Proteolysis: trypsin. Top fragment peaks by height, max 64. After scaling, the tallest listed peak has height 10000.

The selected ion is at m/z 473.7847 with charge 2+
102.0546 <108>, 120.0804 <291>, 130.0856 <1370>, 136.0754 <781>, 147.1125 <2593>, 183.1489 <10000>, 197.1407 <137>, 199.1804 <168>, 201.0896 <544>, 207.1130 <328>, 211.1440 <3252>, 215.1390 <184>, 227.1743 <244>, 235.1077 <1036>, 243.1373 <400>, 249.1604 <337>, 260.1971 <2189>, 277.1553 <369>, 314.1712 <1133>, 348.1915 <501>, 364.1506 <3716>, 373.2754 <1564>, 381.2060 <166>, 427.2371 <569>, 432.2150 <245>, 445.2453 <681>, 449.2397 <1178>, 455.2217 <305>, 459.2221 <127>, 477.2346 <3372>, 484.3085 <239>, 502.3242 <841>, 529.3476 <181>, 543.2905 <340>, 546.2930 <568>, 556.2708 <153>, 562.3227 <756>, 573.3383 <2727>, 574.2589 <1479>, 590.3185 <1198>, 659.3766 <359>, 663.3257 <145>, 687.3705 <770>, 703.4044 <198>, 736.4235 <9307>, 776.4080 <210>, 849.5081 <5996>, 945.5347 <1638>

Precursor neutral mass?
That works out to 945.555 Da: (m/z − 1.00728) × 2.

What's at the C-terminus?
It is lysine (K).

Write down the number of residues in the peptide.
The peptide is 8 residues long.

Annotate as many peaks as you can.
102.0546 [immonium E], 130.0856 [y1-NH3+], 136.0754 [immonium Y], 147.1125 [y1+], 183.1489 [a2+], 199.1804 [internal IL-CO], 207.1130 [internal YA-CO], 211.1440 [b2+], 227.1743 [internal IL], 235.1077 [internal YA], 249.1604 [internal LY-CO], 260.1971 [y2+], 277.1553 [internal LY], 314.1712 [internal AEI], 348.1915 [internal LYA], 364.1506 [internal YAE], 427.2371 [b4-H2O+], 445.2453 [b4+], 477.2346 [internal LYAE], 484.3085 [y4-H2O+], 502.3242 [y4+], 556.2708 [b5-H2O+], 659.3766 [a6+], 687.3705 [b6+], 736.4235 [y6+], 849.5081 [y7+]

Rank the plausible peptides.
- PLYAEILK	high
- PLYAELLK	very low

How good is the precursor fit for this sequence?
The error is +1.4 ppm relative to the theoretical m/z of 473.7840.